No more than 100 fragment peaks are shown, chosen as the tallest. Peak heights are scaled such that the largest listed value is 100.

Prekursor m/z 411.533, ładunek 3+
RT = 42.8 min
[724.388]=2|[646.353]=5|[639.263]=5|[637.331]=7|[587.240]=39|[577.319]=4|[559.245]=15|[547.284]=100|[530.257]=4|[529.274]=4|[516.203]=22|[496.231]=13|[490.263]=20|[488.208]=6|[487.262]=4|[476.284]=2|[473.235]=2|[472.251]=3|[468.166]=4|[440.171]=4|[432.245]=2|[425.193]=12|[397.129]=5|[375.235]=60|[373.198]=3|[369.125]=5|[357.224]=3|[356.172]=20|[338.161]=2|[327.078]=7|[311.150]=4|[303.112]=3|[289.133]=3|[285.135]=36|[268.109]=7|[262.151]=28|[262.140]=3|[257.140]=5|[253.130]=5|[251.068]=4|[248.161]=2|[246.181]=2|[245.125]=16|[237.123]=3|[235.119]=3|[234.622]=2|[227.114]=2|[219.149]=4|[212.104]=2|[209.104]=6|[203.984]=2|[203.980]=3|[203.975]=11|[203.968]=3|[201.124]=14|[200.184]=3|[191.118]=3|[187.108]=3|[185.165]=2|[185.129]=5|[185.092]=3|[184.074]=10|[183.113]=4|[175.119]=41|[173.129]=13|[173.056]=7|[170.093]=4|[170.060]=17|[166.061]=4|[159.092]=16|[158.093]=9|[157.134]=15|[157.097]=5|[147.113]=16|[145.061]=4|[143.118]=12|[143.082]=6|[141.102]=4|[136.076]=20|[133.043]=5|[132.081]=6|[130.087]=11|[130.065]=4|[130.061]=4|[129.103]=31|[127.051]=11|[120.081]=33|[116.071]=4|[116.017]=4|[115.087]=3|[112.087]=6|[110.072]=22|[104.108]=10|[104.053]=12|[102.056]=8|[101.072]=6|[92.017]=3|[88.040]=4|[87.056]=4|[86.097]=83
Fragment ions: 175.119 [y1 +R], 262.151 [y2 +S], 375.235 [y3 +L], 490.263 [y4 +D], 547.284 [y5 +G], 646.353 [y6 +V], 285.135 [b2 +FH], 356.172 [b3 +A], 516.203 [b4 +C[Carbamidomethyl]], 587.240 [b5 +A], 158.093 [y1-NH3], 245.125 [y2-NH3], 357.224 [y3-H2O], 472.251 [y4-H2O], 473.235 [y4-NH3], 237.123 [y4-NH3++], 529.274 [y5-H2O], 530.257 [y5-NH3], 338.161 [b3-H2O], 257.140 [a2], 488.208 [a4], 559.245 [a5], 129.103 [VG-CO internal], 145.061 [GD-CO internal], 157.097 [VG internal], 173.056 [GD internal], 173.129 [LS-CO internal], 183.113 [LS-H2O internal], 201.124 [LS internal], 209.104 [HA internal], 303.112 [AC[Carbamidomethyl]A internal], 440.171 [HAC[Carbamidomethyl]A internal], 86.097 [L/I immonium], 88.040 [D immonium], 110.072 [H immonium], 112.087 [R-NH3 immonium], 120.081 [F immonium], 133.043 [C(cam) immonium]
Potential peptides:
* FHAC[Carbamidomethyl]AVGDLSR: 0.99
PTMs: carbamidomethylation on C4
Chemical formula: C52H81N17O16S
Bonds covered: 9 of 10
Neutral mass: 1231.577 Da

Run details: The sample was digested using trypsin. Data were collected on Q Exactive.